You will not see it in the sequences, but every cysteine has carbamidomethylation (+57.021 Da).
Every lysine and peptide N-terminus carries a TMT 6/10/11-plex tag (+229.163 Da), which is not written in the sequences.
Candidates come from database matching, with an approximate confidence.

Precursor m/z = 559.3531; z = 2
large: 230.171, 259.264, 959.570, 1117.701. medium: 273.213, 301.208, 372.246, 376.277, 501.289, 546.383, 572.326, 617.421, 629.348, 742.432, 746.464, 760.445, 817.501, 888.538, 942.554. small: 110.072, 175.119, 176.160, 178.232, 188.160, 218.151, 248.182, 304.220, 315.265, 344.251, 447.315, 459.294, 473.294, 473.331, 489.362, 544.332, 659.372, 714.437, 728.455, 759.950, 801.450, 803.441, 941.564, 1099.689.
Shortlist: {"AAEAGLK": "very strong, 99%"}
Modifications: only the fixed ones
Chemical formula: C44[13C]8H90N10[15N]2O14
Theoretical neutral mass: 1116.6909 Da
Precursor error: +0.7 ppm
Explained intensity: 53%
Bonds covered: 6 of 6
Neutral mass: 1116.692 Da
Stretches of unproven order: none
Fragment ions: 230.171 cleaved tag | 273.213 a1 | 301.208 b1 | 344.251 a2 | 372.246 b2 | 376.277 y1 | 473.294 a3 | 489.362 y2 | 501.289 b3 | 544.332 a4 | 546.383 y3 | 572.326 b4 | 617.421 y4 | 629.348 b5 | 714.437 a6 | 728.455 y5-H2O | 742.432 b6 | 746.464 y5 | 817.501 y6 | 1117.701 precursor

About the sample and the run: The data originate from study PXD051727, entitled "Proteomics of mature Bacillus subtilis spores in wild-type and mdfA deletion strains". Biological source: Bacillus subtilis PY79. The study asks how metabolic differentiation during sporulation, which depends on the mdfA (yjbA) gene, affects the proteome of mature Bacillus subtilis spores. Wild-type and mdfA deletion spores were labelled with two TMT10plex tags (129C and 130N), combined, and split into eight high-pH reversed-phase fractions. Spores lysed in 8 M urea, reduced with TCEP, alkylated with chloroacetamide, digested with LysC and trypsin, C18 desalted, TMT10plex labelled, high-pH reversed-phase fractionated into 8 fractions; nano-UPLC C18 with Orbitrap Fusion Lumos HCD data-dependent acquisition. Experimental condition: strain: PY79; material: mature spores; extract: high pH reversed-phase peptide fraction; fraction: 4. Proteolytic enzyme: trypsin.